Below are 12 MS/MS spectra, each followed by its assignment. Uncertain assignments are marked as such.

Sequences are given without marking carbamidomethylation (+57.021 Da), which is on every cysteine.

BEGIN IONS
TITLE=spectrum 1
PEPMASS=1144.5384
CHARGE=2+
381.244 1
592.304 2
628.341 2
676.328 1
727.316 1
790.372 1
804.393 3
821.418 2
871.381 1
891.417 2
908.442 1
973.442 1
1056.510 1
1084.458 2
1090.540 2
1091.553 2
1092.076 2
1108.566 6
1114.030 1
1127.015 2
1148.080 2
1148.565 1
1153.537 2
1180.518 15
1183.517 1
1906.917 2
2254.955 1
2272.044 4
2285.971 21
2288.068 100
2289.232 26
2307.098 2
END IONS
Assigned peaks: 871.381 y(6); 1180.518 y(9) +PPD; 1906.917 y(16); 592.304 b(6); 821.418 b(8) +TQ; 908.442 b(9) +S; 1108.566 b(11) +SL; 676.328 b(7)-NH3; 804.393 b(8)-NH3; 891.417 b(9)-NH3; 1090.540 b(11)-H2O; 1091.553 b(11)-NH3; 2288.068 precursor
Peptide matches:
  LD[Dehydrated]GNPLTQSSLPPDMYECLR	very low, 35%

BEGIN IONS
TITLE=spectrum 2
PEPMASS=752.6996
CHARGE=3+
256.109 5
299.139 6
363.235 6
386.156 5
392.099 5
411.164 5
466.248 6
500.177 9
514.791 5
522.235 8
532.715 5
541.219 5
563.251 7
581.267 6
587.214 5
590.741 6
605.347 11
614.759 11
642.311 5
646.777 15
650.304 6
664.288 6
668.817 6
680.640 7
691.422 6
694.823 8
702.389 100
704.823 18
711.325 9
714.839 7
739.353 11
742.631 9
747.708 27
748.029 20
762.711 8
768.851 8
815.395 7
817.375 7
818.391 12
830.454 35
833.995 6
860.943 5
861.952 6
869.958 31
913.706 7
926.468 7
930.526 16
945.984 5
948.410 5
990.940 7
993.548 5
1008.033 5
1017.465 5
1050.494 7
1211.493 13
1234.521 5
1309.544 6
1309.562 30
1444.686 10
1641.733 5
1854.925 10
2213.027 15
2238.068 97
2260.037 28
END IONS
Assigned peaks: 605.347 y(5); 702.389 y(6) +P; 830.454 y(7) +Q; 514.791 y(9)^2 +VV; 869.958 y(16)^2; 541.219 b(10)^2; 614.759 b(11)^2 +F; 664.288 b(12)^2 +V; 860.943 y(16)-H2O^2; 256.109 b(2)-H2O; 500.177 b(4)-H2O; 411.164 b(7)-H2O^2; 532.715 b(10)-NH3^2; 1211.493 b(11)-NH3; 1309.562 b(12)-H2O; 704.823 b(13)-H2O^2; 768.851 b(14)-H2O^2; 817.375 b(15)-H2O^2
Peptide matches:
  W[Oxidation]AEDPHSQGGFVVQPPLYGR	very low, 35%

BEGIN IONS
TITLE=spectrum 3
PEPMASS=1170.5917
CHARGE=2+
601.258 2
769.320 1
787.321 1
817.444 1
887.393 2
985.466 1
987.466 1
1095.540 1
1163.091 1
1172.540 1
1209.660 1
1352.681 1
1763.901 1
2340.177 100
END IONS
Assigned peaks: 601.258 b(6); 787.321 b(8) +AD; 985.466 b(10) +VV; 769.320 b(8)-H2O; 2340.177 precursor
Peptide matches:
  GPGPEYADVVFLVDSSNYLGIK	low, 60%

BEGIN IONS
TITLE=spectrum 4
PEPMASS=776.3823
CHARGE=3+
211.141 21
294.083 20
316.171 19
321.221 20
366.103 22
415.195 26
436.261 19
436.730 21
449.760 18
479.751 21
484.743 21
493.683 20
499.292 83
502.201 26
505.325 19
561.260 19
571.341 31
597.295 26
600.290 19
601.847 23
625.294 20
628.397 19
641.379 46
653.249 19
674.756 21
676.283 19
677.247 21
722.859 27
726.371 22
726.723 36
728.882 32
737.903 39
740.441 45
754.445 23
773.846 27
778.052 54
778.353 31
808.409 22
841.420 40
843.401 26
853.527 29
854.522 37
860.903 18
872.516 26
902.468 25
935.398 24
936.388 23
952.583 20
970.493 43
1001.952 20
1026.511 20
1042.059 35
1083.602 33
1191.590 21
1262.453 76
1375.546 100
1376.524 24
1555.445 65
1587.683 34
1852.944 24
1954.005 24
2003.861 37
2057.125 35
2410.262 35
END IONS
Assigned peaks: 499.292 y(4); 641.379 y(6) +AA; 740.441 y(7) +V; 853.527 y(8) +L; 952.583 y(9) +V; 601.847 y(11)^2 +D[Cation:Na]I; 1262.453 b(11); 1375.546 b(12) +I; 1587.683 b(14) +VL
Peptide matches:
  TGSETHSDFYDIVLVAAPLNR + a sodium ion in place of a proton (+21.982 Da) (site open)	low, 40%

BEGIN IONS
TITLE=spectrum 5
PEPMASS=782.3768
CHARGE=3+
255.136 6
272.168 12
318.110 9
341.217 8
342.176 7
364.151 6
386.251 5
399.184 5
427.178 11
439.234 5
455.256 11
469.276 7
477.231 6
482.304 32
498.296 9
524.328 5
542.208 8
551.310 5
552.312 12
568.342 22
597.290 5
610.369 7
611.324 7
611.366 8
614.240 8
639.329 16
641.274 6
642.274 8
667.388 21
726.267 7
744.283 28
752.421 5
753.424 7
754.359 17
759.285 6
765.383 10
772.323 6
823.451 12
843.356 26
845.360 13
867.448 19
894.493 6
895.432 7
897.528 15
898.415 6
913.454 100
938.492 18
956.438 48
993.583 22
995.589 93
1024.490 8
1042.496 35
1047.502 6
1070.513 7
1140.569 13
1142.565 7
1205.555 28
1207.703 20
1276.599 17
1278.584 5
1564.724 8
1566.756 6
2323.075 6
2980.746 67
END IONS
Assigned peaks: 272.168 y(2) +PR; 482.304 y(4) +PL; 610.369 y(5) +Q; 667.388 y(6) +G; 913.454 y(8) +MN[Deamidated]; 1042.496 y(9) +E; 1205.555 y(10) +Y; 1276.599 y(11) +A; 318.110 b(3) +AMD; 744.283 b(7); 843.356 b(8) +V; 956.438 b(9) +L; 1140.569 b(11) +LA; 765.383 y(7)-NH3; 1024.490 y(9)-H2O; 726.267 b(7)-H2O; 364.151 int(AYE); 477.231 int(LAYE); 639.329 int(PEAEVL)
Peptide matches:
  AMDPEAEVLLAYEMN[Deamidated]GQPLPR	high, 99%
Matched intensity: 44%; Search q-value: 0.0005

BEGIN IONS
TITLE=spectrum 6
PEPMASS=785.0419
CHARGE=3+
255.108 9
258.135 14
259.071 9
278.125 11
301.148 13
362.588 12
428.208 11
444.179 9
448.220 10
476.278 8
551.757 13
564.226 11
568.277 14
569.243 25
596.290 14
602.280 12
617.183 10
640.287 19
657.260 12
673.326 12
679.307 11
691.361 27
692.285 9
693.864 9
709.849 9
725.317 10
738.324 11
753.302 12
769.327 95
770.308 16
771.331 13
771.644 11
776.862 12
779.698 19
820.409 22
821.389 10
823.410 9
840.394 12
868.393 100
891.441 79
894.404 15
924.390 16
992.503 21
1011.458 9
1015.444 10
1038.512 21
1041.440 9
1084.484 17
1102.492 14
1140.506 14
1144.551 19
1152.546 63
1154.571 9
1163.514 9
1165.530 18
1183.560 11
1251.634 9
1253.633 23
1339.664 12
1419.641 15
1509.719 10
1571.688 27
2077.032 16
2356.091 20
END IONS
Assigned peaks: 691.361 y(6); 820.409 y(7) +E; 891.441 y(8) +A; 1038.512 y(9) +F; 1152.546 y(10) +N; 1251.634 y(11) +V; 278.125 b(2) +[Delta:H(2)C(2)]-NH; 569.243 b(4) +YQ; 640.287 b(5) +A; 769.327 b(6) +E; 868.393 b(7) +V; 1015.444 b(8) +F; 1102.492 b(9) +S; 551.757 b(9)^2; 568.277 y(10)-NH3^2; 1084.484 b(9)-H2O; 1183.560 b(10)-H2O; 301.148 int(SVN); 448.220 int(FSVN)
Peptide matches:
  [Delta:H(2)C(2)]-NHYQAEVFSVNFAESEEAKK	fairly high, 85%
Matched intensity: 50%; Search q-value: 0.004

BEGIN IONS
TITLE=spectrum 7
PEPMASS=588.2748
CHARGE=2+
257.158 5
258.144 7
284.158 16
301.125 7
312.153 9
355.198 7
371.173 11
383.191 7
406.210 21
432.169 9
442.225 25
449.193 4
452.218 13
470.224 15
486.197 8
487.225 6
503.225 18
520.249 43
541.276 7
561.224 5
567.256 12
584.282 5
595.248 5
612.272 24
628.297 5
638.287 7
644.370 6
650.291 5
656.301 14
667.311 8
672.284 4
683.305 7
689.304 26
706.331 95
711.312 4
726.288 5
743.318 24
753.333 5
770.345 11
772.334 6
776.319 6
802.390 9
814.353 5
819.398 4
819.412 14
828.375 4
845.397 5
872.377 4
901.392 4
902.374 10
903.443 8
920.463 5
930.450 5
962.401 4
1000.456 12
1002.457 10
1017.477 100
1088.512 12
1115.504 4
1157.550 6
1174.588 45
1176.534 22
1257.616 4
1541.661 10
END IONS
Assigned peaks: 406.210 y(3) +MQK; 520.249 y(4) +N; 706.331 y(5) +W; 819.412 y(6) +L; 920.463 y(7) +T; 1017.477 y(8) +D[Dehydrated]; 1088.512 y(9) +A; 470.224 b(5); 656.301 b(6) +W; 770.345 b(7) +N; 901.392 b(8) +M; 257.158 y(2)-H2O; 258.144 y(2)-NH3; 503.225 y(4)-NH3; 689.304 y(5)-NH3; 802.390 y(6)-NH3; 903.443 y(7)-NH3; 1000.456 y(8)-NH3; 452.218 b(5)-H2O; 638.287 b(6)-H2O; 442.225 a(5); 312.153 int(D[Dehydrated]TL); 383.191 int(AD[Dehydrated]TL); 432.169 int(WNM)
Peptide matches:
  SAD[Dehydrated]TLWNMQK	fairly high, 85%
Matched intensity: 59%

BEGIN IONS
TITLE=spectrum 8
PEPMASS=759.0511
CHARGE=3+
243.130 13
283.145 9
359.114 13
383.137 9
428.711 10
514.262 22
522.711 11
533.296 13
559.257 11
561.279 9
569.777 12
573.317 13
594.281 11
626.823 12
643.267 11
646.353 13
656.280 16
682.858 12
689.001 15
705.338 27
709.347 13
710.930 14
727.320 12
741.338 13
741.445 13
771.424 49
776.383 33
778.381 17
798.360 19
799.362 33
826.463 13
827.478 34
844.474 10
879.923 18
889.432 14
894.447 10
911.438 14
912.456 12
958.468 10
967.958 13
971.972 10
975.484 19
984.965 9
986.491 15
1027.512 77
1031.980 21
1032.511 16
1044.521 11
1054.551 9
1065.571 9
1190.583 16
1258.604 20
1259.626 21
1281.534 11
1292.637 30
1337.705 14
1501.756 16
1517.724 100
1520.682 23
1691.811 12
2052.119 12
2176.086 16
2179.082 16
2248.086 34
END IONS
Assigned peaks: 656.280 y(6); 727.320 y(7) +A; 798.360 y(8) +A; 911.438 y(9) +L; 1691.811 y(16); 1031.980 y(19)^2 +EEL; 2176.086 y(20) +L; 682.858 b(12)^2; 705.338 y(14)-NH3^2; 894.447 y(17)-NH3^2; 958.468 y(18)-H2O^2; 1032.511 b(9)-NH3; 984.965 b(18)-H2O^2
Peptide matches:
  VLEELHKAEDSLLAADETAAK plus a sodium ion in place of a proton (+21.982 Da), site not determined	low, 40%

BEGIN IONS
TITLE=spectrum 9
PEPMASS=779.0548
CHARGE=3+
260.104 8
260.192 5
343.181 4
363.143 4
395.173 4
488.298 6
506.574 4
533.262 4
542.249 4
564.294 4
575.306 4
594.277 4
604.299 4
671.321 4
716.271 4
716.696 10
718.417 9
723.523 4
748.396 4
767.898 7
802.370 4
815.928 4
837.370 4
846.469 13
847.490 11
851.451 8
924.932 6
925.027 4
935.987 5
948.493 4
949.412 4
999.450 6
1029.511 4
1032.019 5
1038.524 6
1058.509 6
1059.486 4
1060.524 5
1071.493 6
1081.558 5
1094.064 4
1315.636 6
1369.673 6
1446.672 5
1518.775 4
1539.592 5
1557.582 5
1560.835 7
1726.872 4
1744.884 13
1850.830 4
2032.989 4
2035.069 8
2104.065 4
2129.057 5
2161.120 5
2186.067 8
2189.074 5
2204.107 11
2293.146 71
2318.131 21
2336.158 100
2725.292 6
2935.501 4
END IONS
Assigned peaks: 260.192 y(2) +LK; 488.298 y(4) +VE; 718.417 y(6) +MV; 846.469 y(8) +GA; 767.898 y(13)^2; 1038.524 y(18)^2; 2204.107 y(20) +GA; 260.104 b(3) +MGA; 1058.509 b(10); 594.277 b(11)^2 +E; 2189.074 b(20); 948.493 y(17)-NH3^2; 1029.511 y(18)-H2O^2; 2129.057 y(19)-H2O; 2186.067 y(20)-H2O; 1094.064 y(20)-NH3^2; 671.321 b(12)-NH3^2
Peptide matches:
  MGAYGLAHKEEK[Carbamyl]MGAMVVELK	very low, 30%

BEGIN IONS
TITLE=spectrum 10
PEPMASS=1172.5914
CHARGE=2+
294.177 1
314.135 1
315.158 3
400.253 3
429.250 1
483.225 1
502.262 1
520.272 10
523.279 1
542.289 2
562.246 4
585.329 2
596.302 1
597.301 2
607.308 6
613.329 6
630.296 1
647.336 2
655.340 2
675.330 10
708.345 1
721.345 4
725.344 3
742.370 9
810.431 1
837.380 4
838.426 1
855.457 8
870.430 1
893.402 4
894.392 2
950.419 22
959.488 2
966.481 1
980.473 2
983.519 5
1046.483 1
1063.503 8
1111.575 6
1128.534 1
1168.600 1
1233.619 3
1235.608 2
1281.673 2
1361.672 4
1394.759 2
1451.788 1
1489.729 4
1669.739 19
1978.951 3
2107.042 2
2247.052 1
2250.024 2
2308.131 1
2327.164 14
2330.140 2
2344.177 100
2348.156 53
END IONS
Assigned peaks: 294.177 y(2) +FK; 520.272 y(4) +PE; 607.308 y(5) +S; 721.345 y(6) +N; 893.402 y(8) +GN[Deamidated]; 950.419 y(9) +G; 1063.503 y(10) +L; 1233.619 y(12) +GL; 1361.672 y(13) +Q; 1489.729 y(14) +Q; 542.289 b(5); 613.329 b(6) +A; 742.370 b(7) +E; 855.457 b(8) +I; 983.519 b(9) +Q; 1111.575 b(10) +Q; 1168.600 b(11) +G; 1281.673 b(12) +L; 1394.759 b(13) +L; 1451.788 b(14) +G; 502.262 y(4)-H2O; 1046.483 y(10)-NH3; 596.302 b(6)-NH3; 725.344 b(7)-NH3; 838.426 b(8)-NH3; 966.481 b(9)-NH3; 2344.177 precursor; 314.135 int(SPE)
Peptide matches:
  ISNINAEIQQGLLGGN[Deamidated]NSPEFK	fairly high, 85%
  ISNINAEIQQGLLGGNN[Deamidated]SPEFK	very low, 10%
The doubt is over which residue is modified.
Matched intensity: 60%; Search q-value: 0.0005

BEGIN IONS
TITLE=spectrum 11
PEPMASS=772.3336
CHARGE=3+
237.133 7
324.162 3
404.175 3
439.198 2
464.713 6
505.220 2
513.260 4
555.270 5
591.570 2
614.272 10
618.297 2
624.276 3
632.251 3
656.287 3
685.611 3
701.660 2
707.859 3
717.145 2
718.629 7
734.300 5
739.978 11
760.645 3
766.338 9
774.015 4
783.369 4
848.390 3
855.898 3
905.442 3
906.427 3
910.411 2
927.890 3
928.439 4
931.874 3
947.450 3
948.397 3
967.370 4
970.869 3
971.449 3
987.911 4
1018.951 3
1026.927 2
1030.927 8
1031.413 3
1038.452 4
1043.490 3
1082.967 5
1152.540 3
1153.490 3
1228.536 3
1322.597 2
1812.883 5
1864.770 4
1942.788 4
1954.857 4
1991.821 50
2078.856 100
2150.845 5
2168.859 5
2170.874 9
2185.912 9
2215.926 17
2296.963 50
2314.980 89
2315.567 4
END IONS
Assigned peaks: 505.220 y(4); 618.297 y(5) +I; 848.390 y(7) +TE; 947.450 y(8) +V; 1991.821 y(17); 2078.856 y(18) +S; 2215.926 y(19) +H; 237.133 b(2) +VH; 324.162 b(3) +S; 734.300 b(13)^2; 2168.859 b(19); 987.911 y(17)-NH3^2; 1030.927 y(18)-H2O^2; 1031.413 y(18)-NH3^2; 2150.845 b(19)-H2O; 766.338 precursor-H2O^3
Peptide matches:
  VHSPSGALEECYVTEIDQDK, carrying a potassium ion in place of a proton (+37.956 Da) at an undetermined site	low, 40%

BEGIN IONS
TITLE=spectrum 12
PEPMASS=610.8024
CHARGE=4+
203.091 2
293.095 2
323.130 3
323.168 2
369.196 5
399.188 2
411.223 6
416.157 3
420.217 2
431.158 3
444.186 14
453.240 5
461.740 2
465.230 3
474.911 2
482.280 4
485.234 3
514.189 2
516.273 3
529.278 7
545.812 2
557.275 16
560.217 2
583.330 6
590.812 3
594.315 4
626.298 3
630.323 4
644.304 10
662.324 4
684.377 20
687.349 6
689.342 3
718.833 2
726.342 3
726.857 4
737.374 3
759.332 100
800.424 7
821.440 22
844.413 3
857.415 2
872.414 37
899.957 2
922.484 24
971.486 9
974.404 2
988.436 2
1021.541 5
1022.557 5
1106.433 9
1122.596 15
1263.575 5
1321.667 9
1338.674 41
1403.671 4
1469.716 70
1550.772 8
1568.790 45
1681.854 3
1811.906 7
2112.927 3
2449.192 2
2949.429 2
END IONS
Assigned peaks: 369.196 y(3) +HGR; 482.280 y(4) +I; 583.330 y(5) +T; 684.377 y(6) +T; 821.440 y(7) +H; 411.223 y(7)^2; 922.484 y(8) +T; 461.740 y(8)^2; 1021.541 y(9) +V; 1122.596 y(10) +T; 1338.674 y(12) +DT; 1469.716 y(13) +M; 1568.790 y(14) +V; 1681.854 y(15) +I; 444.186 b(5); 557.275 b(6) +L; 644.304 b(7) +S; 759.332 b(8) +D; 872.414 b(9) +I; 971.486 b(10) +V; 453.240 y(8)-NH3^2; 1321.667 y(12)-NH3; 726.342 y(13)-H2O^2; 726.857 y(13)-NH3^2; 1550.772 y(14)-H2O; 323.168 b(4)-CH4SO; 626.298 b(7)-H2O; 529.278 a(6)
Peptide matches:
  M[Oxidation]AS[Dehydrated]VGLSDIVMDTTVTHTTIHGR	low, 60%
  M[Oxidation]ASVGLS[Dehydrated]DIVMDTTVTHTTIHGR	very low, 15%
  M[Oxidation]ASVGLSD[Dehydrated]IVMDTTVTHTTIHGR	very low, 10%
The doubt is over which residue is modified.

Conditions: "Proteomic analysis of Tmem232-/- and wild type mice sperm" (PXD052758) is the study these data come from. The sample derives from Mus musculus. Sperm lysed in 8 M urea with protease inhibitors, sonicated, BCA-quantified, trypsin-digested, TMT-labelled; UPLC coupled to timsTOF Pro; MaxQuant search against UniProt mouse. The digesting enzyme was trypsin. Mass spectrometer: timsTOF Pro. Peaks come from MaxQuant's processed lists, in which most multiply charged fragments are given as 1+.